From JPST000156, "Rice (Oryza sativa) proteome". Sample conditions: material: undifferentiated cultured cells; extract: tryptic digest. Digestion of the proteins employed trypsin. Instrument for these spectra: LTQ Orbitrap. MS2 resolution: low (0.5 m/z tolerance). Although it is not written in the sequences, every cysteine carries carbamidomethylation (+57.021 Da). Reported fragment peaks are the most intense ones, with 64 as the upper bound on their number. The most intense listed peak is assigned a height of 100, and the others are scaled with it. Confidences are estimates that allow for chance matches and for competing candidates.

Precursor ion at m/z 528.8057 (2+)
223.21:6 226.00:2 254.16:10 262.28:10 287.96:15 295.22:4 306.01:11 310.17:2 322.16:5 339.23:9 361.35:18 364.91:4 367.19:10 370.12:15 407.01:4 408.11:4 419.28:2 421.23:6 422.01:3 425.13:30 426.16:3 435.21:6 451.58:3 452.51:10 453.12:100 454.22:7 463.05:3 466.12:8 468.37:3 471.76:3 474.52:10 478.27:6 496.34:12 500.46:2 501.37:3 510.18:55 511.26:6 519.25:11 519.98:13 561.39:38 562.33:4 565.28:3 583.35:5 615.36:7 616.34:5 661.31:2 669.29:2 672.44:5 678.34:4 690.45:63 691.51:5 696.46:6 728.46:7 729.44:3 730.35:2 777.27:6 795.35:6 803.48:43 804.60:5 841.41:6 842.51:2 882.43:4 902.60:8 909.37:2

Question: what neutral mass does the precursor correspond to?
Multiplying (m/z − 1.00728) by 2 gives a neutral mass of 1055.597 Da.

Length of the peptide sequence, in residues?
10 residues in total.

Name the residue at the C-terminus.
R, that is, arginine.

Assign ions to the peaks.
[(262.28, "y2 +SR"), (361.35, "y3 +V"), (474.52, "y4 +I"), (561.39, "y5 +S"), (690.45, "y6 +E"), (803.48, "y7 +L"), (902.60, "y8 +V"), (254.16, "b3 +GPV"), (367.19, "b4 +L"), (496.34, "b5 +E"), (583.35, "b6 +S"), (696.46, "b7 +I"), (672.44, "y6-H2O"), (478.27, "b5-H2O"), (565.28, "b6-H2O"), (339.23, "a4"), (468.37, "a5"), (519.98, "precursor-H2O++"), (562.33, "y5 iso1"), (691.51, "y6 iso1"), (804.60, "y7 iso1")]

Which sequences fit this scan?
GPVLESIVSR
Assignment confidence: near certain, 99%
Lower-ranked matches: nothing close

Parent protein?
RNA helicase (OsJ_05035, B9F1R2), residues 722 to 731.

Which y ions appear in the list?
y2, y3, y4, y5, y6, y7 and y8.

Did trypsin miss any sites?
None present.